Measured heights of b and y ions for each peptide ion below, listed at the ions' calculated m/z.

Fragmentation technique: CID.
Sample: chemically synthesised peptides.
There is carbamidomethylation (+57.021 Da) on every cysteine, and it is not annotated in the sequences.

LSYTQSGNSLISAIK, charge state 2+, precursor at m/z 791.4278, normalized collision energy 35
Peak: 260.197 / 3 y2
Peak: 331.234 / 6 y3
Peak: 364.187 / 2 b3
Peak: 418.266 / 46 y4
Peak: 423.258 / 1 y8^2
Peak: 465.234 / 10 b4
Peak: 495.285 / 1 y10^2
Peak: 531.350 / 18 y5
Peak: 559.314 / 6 y11^2
Peak: 593.293 / 14 b5
Peak: 609.838 / 8 y12^2
Peak: 644.434 / 15 y6
Peak: 680.325 / 7 b6
Peak: 691.370 / 38 y13^2
Peak: 731.466 / 15 y7
Peak: 734.886 / 5 y14^2
Peak: 737.346 / 2 b7
Peak: 845.509 / 12 y8
Peak: 851.389 / 4 b8
Peak: 902.531 / 57 y9
Peak: 938.421 / 3 b9
Peak: 989.563 / 100 y10
Peak: 1051.505 / 5 b10
Peak: 1117.621 / 35 y11
Peak: 1164.589 / 17 b11
Peak: 1218.669 / 27 y12
Peak: 1251.622 / 3 b12
Peak: 1322.659 / 5 b13
Peak: 1381.732 / 3 y13
Peak: 1435.743 / 10 b14
Peak: 1468.764 / 1 y14

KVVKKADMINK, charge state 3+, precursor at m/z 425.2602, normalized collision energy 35
Peak: 131.081 / 1 y2^2
Peak: 147.113 / 6 y1
Peak: 228.171 / 6 b2
Peak: 253.144 / 2 y4^2
Peak: 261.156 / 2 y2
Peak: 292.218 / 7 b5^2
Peak: 327.239 / 6 b3
Peak: 327.737 / 14 b6^2
Peak: 346.176 / 44 y6^2
Peak: 374.240 / 8 y3
Peak: 385.250 / 10 b7^2
Peak: 410.223 / 29 y7^2
Peak: 450.770 / 6 b8^2
Peak: 455.334 / 14 b4
Peak: 474.271 / 20 y8^2
Peak: 505.280 / 22 y4
Peak: 523.805 / 55 y9^2
Peak: 573.339 / 100 y10^2
Peak: 620.307 / 5 y5
Peak: 691.344 / 8 y6
Peak: 819.439 / 4 y7
Peak: 900.534 / 1 b8

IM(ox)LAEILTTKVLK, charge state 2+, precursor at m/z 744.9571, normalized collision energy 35
Peak: 260.197 / 17 y2
Peak: 261.127 / 30 b2
Peak: 345.231 / 9 y6^2
Peak: 359.265 / 25 y3
Peak: 374.211 / 32 b3
Peak: 445.248 / 18 b4
Peak: 458.315 / 10 y8^2
Peak: 487.360 / 28 y4
Peak: 558.355 / 21 y10^2
Peak: 565.828 / 11 b10^2
Peak: 574.291 / 45 b5
Peak: 588.408 / 33 y5
Peak: 614.897 / 62 y11^2
Peak: 615.362 / 37 b11^2
Peak: 671.904 / 43 b12^2
Peak: 687.375 / 52 b6
Peak: 688.415 / 93 y12^2
Peak: 689.456 / 67 y6
Peak: 800.459 / 28 b7
Peak: 802.540 / 97 y7
Peak: 901.506 / 11 b8
Peak: 915.624 / 65 y8
Peak: 1002.554 / 17 b9
Peak: 1044.666 / 84 y9
Peak: 1115.703 / 83 y10
Peak: 1130.649 / 10 b10
Peak: 1228.787 / 100 y11
Peak: 1229.717 / 86 b11
Peak: 1342.801 / 34 b12
Peak: 1375.823 / 1 y12

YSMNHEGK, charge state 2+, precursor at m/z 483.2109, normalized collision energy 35
Peak: 147.113 / 3 y1
Peak: 204.134 / 33 y2
Peak: 251.103 / 47 b2
Peak: 317.126 / 2 b5^2
Peak: 333.177 / 11 y3
Peak: 358.163 / 40 y6^2
Peak: 381.647 / 5 b6^2
Peak: 382.143 / 5 b3
Peak: 401.679 / 67 y7^2
Peak: 410.158 / 4 b7^2
Peak: 470.236 / 23 y4
Peak: 496.186 / 4 b4
Peak: 584.279 / 46 y5
Peak: 633.245 / 13 b5
Peak: 715.319 / 100 y6
Peak: 762.288 / 52 b6
Peak: 802.351 / 38 y7
Peak: 819.309 / 12 b7

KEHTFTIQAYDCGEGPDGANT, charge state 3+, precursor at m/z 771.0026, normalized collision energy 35
Peak: 234.108 / 1 y2
Peak: 258.145 / 4 b2
Peak: 305.146 / 1 y3
Peak: 322.164 / 2 b5^2
Peak: 362.167 / 2 y4
Peak: 395.204 / 5 b3
Peak: 429.229 / 12 b7^2
Peak: 477.194 / 3 y5
Peak: 493.259 / 33 b8^2
Peak: 496.251 / 11 b4
Peak: 528.777 / 23 b9^2
Peak: 574.247 / 4 y6
Peak: 610.309 / 58 b10^2
Peak: 631.268 / 18 y7
Peak: 643.320 / 69 b5
Peak: 667.822 / 34 b11^2
Peak: 744.367 / 28 b6
Peak: 747.838 / 31 b12^2
Peak: 776.348 / 3 b13^2
Peak: 817.332 / 23 y9
Peak: 840.870 / 80 b14^2
Peak: 857.452 / 16 b7
Peak: 869.380 / 28 b15^2
Peak: 917.907 / 9 b16^2
Peak: 975.420 / 34 b17^2
Peak: 977.363 / 10 y10
Peak: 985.510 / 8 b8
Peak: 1003.931 / 12 b18^2
Peak: 1027.431 / 23 y19^2
Peak: 1039.450 / 100 b19^2
Peak: 1056.547 / 7 b9
Peak: 1091.953 / 53 y20^2
Peak: 1092.390 / 53 y11
Peak: 1096.471 / 83 b20^2
Peak: 1219.611 / 3 b10
Peak: 1255.453 / 6 y12
Peak: 1326.490 / 6 y13
Peak: 1334.638 / 3 b11
Peak: 1454.549 / 3 y14
Peak: 1567.633 / 1 y15
Peak: 1668.681 / 1 y16

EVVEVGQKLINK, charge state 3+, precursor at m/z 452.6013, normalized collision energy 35
Peak: 131.081 / 1 y2^2
Peak: 147.113 / 1 y1
Peak: 187.624 / 1 y3^2
Peak: 229.118 / 8 b2
Peak: 244.166 / 1 y4^2
Peak: 261.156 / 2 y2
Peak: 308.213 / 2 y5^2
Peak: 328.187 / 2 b3
Peak: 372.242 / 2 y6^2
Peak: 374.240 / 10 y3
Peak: 400.753 / 94 y7^2
Peak: 435.240 / 1 b8^2
Peak: 457.229 / 1 b4
Peak: 487.324 / 5 y4
Peak: 491.782 / 1 b9^2
Peak: 514.809 / 100 y9^2
Peak: 548.324 / 1 b10^2
Peak: 556.298 / 1 b5
Peak: 564.343 / 48 y10^2
Peak: 605.346 / 1 b11^2
Peak: 613.877 / 1 y11^2
Peak: 615.419 / 3 y5
Peak: 741.378 / 1 b7
Peak: 743.477 / 1 y6
Peak: 800.499 / 1 y7
Peak: 869.473 / 1 b8
Peak: 899.567 / 1 y8
Peak: 982.557 / 1 b9
Peak: 1028.610 / 1 y9
Peak: 1127.678 / 1 y10

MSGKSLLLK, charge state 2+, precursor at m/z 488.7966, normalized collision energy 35
Peak: 147.113 / 12 y1
Peak: 219.080 / 14 b2
Peak: 246.118 / 4 b5^2
Peak: 260.197 / 19 y2
Peak: 276.101 / 4 b3
Peak: 287.202 / 1 y5^2
Peak: 351.250 / 6 y6^2
Peak: 359.202 / 3 b7^2
Peak: 373.281 / 9 y3
Peak: 379.760 / 45 y7^2
Peak: 404.196 / 5 b4
Peak: 415.744 / 2 b8^2
Peak: 423.276 / 100 y8^2
Peak: 573.397 / 42 y5
Peak: 604.312 / 6 b6
Peak: 701.492 / 12 y6
Peak: 717.396 / 38 b7
Peak: 758.513 / 73 y7
Peak: 830.480 / 61 b8
Peak: 845.545 / 63 y8